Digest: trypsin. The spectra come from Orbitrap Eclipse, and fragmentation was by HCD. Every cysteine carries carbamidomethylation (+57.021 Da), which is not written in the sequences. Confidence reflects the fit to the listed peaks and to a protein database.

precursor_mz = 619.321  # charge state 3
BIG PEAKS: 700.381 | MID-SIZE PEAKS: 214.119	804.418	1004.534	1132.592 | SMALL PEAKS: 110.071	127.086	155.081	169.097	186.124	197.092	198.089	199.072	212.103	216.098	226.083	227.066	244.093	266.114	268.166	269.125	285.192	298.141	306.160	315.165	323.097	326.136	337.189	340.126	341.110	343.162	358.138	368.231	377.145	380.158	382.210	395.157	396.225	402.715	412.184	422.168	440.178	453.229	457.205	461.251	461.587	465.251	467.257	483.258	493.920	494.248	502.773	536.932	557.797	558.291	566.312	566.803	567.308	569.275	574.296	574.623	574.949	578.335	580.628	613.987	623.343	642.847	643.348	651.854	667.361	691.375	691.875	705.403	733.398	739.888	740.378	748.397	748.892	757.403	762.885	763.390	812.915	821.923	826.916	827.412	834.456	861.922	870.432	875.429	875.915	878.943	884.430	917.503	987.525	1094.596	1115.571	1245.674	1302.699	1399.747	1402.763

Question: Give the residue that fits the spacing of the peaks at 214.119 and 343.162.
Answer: A gap of 129.043 fits glutamate (E), residue mass 129.043.

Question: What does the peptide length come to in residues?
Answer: The peptide is 16 residues long.

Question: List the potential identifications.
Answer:
1. VNENPGLQSLHTLFMR	99%

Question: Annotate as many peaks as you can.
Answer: 700.381 is y12++ | 804.418 is y6 | 214.119 is b2 | 1004.534 is y8 | 1132.592 is y9 | 667.361 is y5 | 244.093 is int NE | 757.403 is y13++ | 651.854 is y11++ | 691.875 is y12-H2O++ isotope | 917.503 is y7 | 691.375 is y12-H2O++ | 197.092 is b2-NH3 | 343.162 is b3 | 558.291 is y9-NH3++ | 821.923 is y14++ | 226.083 is int NE-H2O | 396.225 is int PGLQ | 1399.747 is y12 | 453.229 is y3 | 748.892 is y13-NH3++ | 623.343 is y10++ | 812.915 is y14-H2O++ | 566.312 is y4 | 878.943 is y15++ | 358.138 is int NEN | 1302.699 is y11 | 326.136 is b3-NH3 | 268.166 is int PGL | 186.124 is a2 | 155.081 is int PG | 1245.674 is y10 | 457.205 is b4 | 216.098 is int QS | 566.803 is y9++ | 440.178 is b4-NH3 | 306.160 is y2 | 402.715 is y6++ | 557.797 is y9-H2O++ | 1115.571 is y9-NH3 | 748.397 is y13-H2O++ | 483.258 is int PGLQS | 502.773 is y8++ | 642.847 is y11-H2O++ | 643.348 is y11-H2O++ isotope | 212.103 is int NP | 870.432 is y15-NH3++ | 127.086 is int PG-CO | 110.071 is Imm-H | 269.125 is int NPG | 340.126 is int NEN-H2O | 315.165 is a3 | 382.210 is int NPGL | 198.089 is int QS-H2O